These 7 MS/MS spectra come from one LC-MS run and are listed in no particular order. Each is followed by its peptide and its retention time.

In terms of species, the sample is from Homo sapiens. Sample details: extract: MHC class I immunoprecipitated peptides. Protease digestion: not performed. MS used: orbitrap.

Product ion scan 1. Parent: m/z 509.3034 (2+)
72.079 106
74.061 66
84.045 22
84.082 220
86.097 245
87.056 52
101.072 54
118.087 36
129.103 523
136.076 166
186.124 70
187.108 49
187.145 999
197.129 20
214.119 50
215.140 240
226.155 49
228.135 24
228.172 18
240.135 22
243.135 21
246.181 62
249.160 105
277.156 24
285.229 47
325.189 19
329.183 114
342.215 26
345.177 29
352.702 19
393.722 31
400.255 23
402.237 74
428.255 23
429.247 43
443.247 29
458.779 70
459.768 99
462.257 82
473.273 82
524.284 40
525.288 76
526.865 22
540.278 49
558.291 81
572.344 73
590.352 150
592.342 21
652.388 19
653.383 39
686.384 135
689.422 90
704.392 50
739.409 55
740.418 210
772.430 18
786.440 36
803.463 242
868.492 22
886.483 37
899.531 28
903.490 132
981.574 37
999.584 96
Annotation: y1 = 118.087; y2 = 246.181; y4 = 462.257; y5 = 590.352; y6 = 689.422; y7 = 803.463; y7++ = 402.237; y8++ = 458.779; b2 = 215.140; b3 = 329.183; b4 = 428.255; b7 = 772.430; y2-H2O = 228.172; y5-H2O = 572.344; y7-NH3 = 786.440; y7-NH3++ = 393.722; y8-NH3 = 899.531; b2-H2O = 197.129; a1 = 74.061; a2 = 187.145; a4 = 400.255; int. NV-CO = 186.124; int. NV = 214.119; int. LN = 228.135; int. NVK = 342.215; int. KSE = 345.177; int. NVKS = 429.247; int. KSEK = 473.273; immonium V = 72.079; immonium E-H2O = 84.045; immonium K-NH3 = 84.082; immonium L/I = 86.097; immonium N = 87.056
Sequences that fit: {"TLNVKSEKV": 0.99}
Recorded at 35.2 min

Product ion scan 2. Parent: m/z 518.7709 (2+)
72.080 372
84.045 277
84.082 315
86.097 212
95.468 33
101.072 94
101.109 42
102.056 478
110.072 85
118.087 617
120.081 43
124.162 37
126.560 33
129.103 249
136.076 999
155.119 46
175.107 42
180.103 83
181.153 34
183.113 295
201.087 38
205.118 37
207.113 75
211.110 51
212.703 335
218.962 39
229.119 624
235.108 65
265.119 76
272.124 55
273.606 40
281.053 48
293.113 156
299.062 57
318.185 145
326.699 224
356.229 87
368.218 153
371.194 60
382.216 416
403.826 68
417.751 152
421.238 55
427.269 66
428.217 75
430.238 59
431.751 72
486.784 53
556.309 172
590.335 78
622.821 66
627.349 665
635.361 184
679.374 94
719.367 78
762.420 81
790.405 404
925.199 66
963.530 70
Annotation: y1 = 118.087; b3 = 356.229; b4 = 427.269; b5 = 556.309; b6 = 627.349; b7 = 790.405; y2-H2O = 229.119; a1 = 101.109; a7 = 762.420; int. AE = 201.087; int. AY-CO = 207.113; int. AY = 235.108; int. YE-CO = 265.119; int. AEA = 272.124; int. YE = 293.113; int. VAEA = 371.194; int. QVAE = 428.217; immonium V = 72.080; immonium E-H2O = 84.045; immonium K-NH3 = 84.082; immonium Q = 101.072; immonium E = 102.056; immonium Y = 136.076
Sequences that fit: {"KQVAEAYEV": 0.99}
Recorded at 45.1 min

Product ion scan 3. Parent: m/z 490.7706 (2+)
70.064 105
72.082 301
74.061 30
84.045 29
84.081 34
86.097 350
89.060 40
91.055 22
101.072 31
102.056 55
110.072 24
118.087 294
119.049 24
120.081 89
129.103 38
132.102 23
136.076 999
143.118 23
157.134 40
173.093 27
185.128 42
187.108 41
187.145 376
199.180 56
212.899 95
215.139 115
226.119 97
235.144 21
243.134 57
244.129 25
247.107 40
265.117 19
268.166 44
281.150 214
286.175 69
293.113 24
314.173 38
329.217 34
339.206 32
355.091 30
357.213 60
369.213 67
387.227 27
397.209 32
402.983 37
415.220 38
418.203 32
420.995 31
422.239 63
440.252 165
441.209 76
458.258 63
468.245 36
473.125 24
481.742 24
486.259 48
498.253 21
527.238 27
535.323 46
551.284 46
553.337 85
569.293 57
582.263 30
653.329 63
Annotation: y1 = 118.087; y2 = 281.150; b2 = 215.139; b3 = 286.175; b4 = 387.227; b5 = 458.258; b3-H2O = 268.166; b4-H2O = 369.213; b5-H2O = 440.252; b6-H2O = 553.337; a1 = 74.061; a2 = 187.145; int. IA-CO = 157.134; int. AT = 173.093; int. IA = 185.128; int. ATA-H2O = 226.119; int. LE = 243.134; int. ATA = 244.129; int. EY-CO = 265.117; int. EY = 293.113; int. ALE = 314.173; int. IATA = 357.213; int. TALE = 415.220; immonium V = 72.082; immonium E-H2O = 84.045; immonium L/I = 86.097; immonium E = 102.056; immonium Y = 136.076
Sequences that fit: {"TIATALEYV": 0.98}
Recorded at 88.0 min

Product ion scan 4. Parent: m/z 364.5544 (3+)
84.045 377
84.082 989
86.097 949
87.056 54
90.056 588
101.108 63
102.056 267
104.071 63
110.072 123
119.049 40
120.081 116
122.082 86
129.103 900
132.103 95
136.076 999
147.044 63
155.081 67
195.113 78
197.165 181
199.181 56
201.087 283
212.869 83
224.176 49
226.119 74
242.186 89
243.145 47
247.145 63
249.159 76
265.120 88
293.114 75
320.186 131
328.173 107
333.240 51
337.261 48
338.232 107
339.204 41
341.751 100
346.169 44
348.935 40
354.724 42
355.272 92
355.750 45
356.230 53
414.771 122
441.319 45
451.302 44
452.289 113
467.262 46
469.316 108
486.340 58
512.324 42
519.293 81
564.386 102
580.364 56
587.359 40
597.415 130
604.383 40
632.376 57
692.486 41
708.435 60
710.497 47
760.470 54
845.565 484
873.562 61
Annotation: y1 = 90.056; b2 = 242.186; b3 = 355.272; b4 = 469.316; b5 = 597.415; b6 = 710.497; b6++ = 355.750; b7 = 873.562; y2-H2O = 201.087; b2-H2O = 224.176; b3-H2O = 337.261; b4-H2O = 451.302; b4-NH3 = 452.289; b6-H2O = 692.486; a1 = 101.108; a4 = 441.319; a7 = 845.565; int. LNK = 356.230; int. NKIY = 519.293; immonium E-H2O = 84.045; immonium K-NH3 = 84.082; immonium L/I = 86.097; immonium N = 87.056; immonium E = 102.056; immonium Y = 136.076
Sequences that fit: {"KLLNKIYEA": 0.99}
Recorded at 49.1 min

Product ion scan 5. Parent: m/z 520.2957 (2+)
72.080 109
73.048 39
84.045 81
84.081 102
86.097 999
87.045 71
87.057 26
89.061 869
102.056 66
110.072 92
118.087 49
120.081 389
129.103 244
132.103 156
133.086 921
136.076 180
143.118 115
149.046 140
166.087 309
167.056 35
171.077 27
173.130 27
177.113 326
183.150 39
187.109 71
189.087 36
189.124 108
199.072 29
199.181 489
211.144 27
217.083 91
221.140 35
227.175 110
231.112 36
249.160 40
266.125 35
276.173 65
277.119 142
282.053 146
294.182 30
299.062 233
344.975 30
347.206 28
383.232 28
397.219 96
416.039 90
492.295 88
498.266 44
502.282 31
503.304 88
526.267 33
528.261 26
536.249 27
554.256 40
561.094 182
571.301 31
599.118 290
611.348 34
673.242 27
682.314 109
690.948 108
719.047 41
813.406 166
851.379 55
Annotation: y1 = 132.103; y3 = 397.219; y4 = 498.266; y5 = 611.348; y7 = 813.406; b2 = 227.175; a2 = 199.181; immonium Q-NH3 = 84.045; immonium L/I = 86.097; immonium H = 110.072
Sequences that fit: {"LLSDLTHQI": 0.98}
Recorded at 71.3 min

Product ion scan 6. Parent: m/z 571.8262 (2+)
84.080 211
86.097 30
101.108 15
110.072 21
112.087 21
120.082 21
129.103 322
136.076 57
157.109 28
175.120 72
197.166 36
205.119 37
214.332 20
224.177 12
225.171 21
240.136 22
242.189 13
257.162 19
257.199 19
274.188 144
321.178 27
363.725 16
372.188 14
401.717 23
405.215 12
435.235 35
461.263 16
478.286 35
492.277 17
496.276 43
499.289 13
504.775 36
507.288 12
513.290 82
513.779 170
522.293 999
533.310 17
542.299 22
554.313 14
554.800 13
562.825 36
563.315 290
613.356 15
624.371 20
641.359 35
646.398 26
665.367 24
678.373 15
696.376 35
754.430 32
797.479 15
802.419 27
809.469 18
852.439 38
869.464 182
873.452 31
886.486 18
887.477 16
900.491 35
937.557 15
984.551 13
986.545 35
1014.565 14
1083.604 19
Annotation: y2 = 274.188; y5 = 665.367; y6 = 802.419; y6++ = 401.717; y7 = 873.452; y8 = 986.545; b4 = 478.286; b5 = 641.359; b5++ = 321.178; b6 = 754.430; b7 = 869.464; b7++ = 435.235; b8++ = 513.290; y2-NH3 = 257.162; y3-NH3 = 372.188; b4-NH3 = 461.263; b7-NH3 = 852.439; b8-NH3++ = 504.775; a5 = 613.356; parent-H2O++ = 562.825; parent-NH3++ = 563.315; immonium L/I = 86.097; immonium H = 110.072; immonium R-NH3 = 112.087; immonium Y = 136.076
Sequences that fit: {"RLAHYIDRV": 0.99}
Likely also present: KLFEKKYSV (2+, m/z 571.34): y2 = 205.119; b2 = 242.189; y4 = 496.276; y5 = 624.371; b5 = 646.398; b7 = 937.557
Recorded at 40.4 min

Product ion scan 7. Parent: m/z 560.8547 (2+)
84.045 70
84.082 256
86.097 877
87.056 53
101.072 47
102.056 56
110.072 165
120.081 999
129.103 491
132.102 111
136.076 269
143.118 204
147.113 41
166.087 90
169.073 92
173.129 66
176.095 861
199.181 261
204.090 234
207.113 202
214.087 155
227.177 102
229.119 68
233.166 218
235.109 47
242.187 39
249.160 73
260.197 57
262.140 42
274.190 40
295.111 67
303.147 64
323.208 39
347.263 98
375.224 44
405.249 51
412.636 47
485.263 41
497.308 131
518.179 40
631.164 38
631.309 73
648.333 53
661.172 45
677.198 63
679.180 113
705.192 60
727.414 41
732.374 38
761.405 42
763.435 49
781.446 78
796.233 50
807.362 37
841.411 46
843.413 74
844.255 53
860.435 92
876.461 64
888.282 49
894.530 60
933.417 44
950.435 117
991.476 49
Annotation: y1 = 132.102; y2 = 260.197; y6 = 781.446; y7 = 894.530; b2 = 227.177; y2-H2O = 242.187; y6-H2O = 763.435; a2 = 199.181; int. LKY = 405.249; immonium E-H2O = 84.045; immonium K-NH3 = 84.082; immonium L/I = 86.097; immonium E = 102.056; immonium Y = 136.076
Sequences that fit: {"LLLKYTEKL": 0.95}
Recorded at 63.6 min